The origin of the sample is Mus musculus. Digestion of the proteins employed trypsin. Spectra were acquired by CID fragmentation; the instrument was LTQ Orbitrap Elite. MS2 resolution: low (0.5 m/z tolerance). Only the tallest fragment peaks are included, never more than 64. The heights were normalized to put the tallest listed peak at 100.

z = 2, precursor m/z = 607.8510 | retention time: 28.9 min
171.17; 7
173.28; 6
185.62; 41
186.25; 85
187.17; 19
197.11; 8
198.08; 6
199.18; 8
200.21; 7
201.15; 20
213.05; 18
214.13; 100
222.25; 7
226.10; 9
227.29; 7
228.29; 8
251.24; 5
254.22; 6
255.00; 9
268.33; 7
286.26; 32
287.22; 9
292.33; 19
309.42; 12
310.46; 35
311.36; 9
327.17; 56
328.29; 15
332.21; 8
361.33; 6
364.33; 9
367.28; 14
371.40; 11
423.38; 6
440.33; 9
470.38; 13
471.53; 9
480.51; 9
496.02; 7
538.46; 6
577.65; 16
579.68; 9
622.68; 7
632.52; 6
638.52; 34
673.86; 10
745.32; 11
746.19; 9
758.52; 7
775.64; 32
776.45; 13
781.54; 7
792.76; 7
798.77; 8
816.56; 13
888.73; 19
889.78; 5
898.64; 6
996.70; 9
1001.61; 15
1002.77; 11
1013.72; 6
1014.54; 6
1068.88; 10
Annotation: 310.46 -> y2 | 638.52 -> y5 | 775.64 -> y6 | 888.73 -> y7 | 1001.61 -> y8 | 214.13 -> b2 | 327.17 -> b3 | 440.33 -> b4 | 577.65 -> b5 | 792.76 -> b7 | 1068.88 -> b9 | 292.33 -> y2-H2O | 758.52 -> y6-NH3 | 197.11 -> b2-NH3 | 309.42 -> b3-H2O | 186.25 -> a2 | 776.45 -> y6 iso1 | 889.78 -> y7 iso1 | 1002.77 -> y8 iso1
Possible identities:
- NVIIHSQLYK, probability 0.99
PTMs: none; Chemical formula: C56H91N15O15; Calculated monoisotopic mass: 1213.6819 Da; Matched intensity: 52%; Bond coverage: 7 of 9; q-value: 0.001; Protein match: Fibrous sheath-interacting protein 2 (Fsip2, A2ARZ3); Protein positions: 3555-3564; Measured neutral mass: 1213.687 Da